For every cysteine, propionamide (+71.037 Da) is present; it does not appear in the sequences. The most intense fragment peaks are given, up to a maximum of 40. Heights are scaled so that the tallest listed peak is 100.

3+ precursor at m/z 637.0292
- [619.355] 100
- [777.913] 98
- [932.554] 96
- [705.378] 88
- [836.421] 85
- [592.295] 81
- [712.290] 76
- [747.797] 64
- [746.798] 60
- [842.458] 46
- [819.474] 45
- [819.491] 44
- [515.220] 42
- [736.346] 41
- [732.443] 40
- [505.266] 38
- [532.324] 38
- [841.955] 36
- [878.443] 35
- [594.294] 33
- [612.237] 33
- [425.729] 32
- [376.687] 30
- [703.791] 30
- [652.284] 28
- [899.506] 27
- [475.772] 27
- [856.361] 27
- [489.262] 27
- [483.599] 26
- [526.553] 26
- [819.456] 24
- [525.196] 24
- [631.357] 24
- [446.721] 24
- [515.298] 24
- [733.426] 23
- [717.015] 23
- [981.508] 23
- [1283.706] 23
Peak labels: y4 at 532.324 | y5 at 619.355 | y6 at 732.443 | y7 at 819.474 | y8 at 932.554 | y11 at 1283.706 | y13²⁺ at 777.913 | y14²⁺ at 841.955 | b7 at 878.443 | b8²⁺ at 489.262 | y4-NH3 at 515.298 | precursor-NH3³⁺ at 631.357 | internal PCN(+0.98)HVL at 736.346 | y14²⁺+i at 842.458
Proposed sequence: IIKPCN(+0.98)HVLSLSFPIR (prob. 95%)
Modifications: deamidation on N6 | Formula: C88H145N23O22S | Monoisotopic mass: 1908.0655 Da | Share of listed intensity explained: 39% | Backbone bonds with an ion: 9 of 15 | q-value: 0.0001

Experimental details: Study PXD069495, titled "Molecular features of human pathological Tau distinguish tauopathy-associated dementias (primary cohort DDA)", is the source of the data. This sample is of Homo sapiens origin. Pathological Tau was isolated from post-mortem brains of people with different tauopathies (Alzheimer disease, familial AD, chronic traumatic encephalopathy, corticobasal degeneration, Pick's disease, progressive supranuclear palsy, dementia with Lewy bodies) and healthy controls to map disease-specific post-translational modifications. This subset holds data-dependent acquisition runs of sarkosyl-insoluble Tau fractions from Alzheimer disease and chronic traumatic encephalopathy cases. Peptides were generated by digestion with trypsin. Acquired on timsTOF Pro.